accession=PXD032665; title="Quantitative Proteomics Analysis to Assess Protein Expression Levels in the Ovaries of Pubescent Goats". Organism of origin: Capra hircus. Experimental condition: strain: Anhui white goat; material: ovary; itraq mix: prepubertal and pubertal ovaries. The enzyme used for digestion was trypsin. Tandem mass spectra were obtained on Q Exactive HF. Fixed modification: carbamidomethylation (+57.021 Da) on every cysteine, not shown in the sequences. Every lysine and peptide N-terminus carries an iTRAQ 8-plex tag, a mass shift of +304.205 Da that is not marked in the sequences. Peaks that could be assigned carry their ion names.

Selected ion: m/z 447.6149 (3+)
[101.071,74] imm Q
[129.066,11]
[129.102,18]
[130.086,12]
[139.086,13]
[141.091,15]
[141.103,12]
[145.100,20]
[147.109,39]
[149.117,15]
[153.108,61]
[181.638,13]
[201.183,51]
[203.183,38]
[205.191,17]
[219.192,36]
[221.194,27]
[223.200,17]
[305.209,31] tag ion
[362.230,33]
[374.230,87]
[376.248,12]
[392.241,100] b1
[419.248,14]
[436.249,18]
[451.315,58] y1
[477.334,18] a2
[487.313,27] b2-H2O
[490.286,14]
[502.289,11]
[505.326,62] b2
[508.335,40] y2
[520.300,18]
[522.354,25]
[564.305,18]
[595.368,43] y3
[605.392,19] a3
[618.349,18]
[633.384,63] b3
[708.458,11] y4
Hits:
* SLQLSGK (very strong)
Mods: only the fixed ones
Calculated mass: 1339.8285 Da
Matched intensity: 44%
Bonds covered: 6 of 6
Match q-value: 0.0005
Measured neutral mass: 1339.823 Da
Order taken from the database: none